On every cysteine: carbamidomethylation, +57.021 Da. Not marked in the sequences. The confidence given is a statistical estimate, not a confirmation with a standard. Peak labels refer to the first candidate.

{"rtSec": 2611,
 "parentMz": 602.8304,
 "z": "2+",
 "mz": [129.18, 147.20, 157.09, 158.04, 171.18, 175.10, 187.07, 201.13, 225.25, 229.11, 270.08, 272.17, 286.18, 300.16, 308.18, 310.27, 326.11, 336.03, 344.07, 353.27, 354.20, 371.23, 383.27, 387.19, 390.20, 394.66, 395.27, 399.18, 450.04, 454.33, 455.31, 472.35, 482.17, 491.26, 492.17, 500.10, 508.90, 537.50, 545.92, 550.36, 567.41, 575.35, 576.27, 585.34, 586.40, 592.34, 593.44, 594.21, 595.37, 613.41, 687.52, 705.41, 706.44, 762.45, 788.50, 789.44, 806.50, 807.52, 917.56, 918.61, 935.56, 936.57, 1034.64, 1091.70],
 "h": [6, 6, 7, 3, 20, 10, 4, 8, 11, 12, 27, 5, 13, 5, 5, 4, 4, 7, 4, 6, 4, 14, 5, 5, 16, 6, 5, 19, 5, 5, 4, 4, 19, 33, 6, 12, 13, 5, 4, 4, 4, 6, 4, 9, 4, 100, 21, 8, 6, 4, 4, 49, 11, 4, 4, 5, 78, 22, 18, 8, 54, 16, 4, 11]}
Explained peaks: 175.10 [y1] | 390.20 [y3] | 491.26 [y4] | 592.34 [y5] | 705.41 [y6] | 353.27 [y6^2] | 806.50 [y7] | 935.56 [y8] | 1034.64 [y9] | 1091.70 [y10] | 171.18 [b2] | 270.08 [b3] | 399.18 [b4] | 613.41 [b6] | 157.09 [y1-18] | 272.17 [y2-17] | 575.35 [y5-17] | 788.50 [y7-18] | 789.44 [y7-17] | 917.56 [y8-18] | 508.90 [y9-18^2] | 482.17 [b5-18] | 371.23 [a4] | 472.35 [a5] | 585.34 [a6] | 492.17 [y4 M+1] | 593.44 [y5 M+1] | 706.44 [y6 M+1] | 807.52 [y7 M+1] | 918.61 [y8-18 M+1] | 936.57 [y8 M+1]
Candidate peptides:
1) LGVETLTTTNR	99%
Bonds covered: 9 of 10
Organism: Methylorubrum extorquens
Order not fixed by the main ion series: T9-N10

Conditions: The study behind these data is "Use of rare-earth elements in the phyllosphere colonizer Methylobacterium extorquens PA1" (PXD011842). The sample derives from Methylorubrum extorquens PA1. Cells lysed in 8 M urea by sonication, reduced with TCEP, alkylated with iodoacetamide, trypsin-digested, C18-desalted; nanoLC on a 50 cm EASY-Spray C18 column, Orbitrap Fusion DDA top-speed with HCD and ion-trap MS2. Sample details: strain: PA1; material: bacterial cells. The sample was digested using trypsin. Acquisition: HCD on Orbitrap Fusion. Fragments were measured at unit resolution, so match them within 0.5 m/z.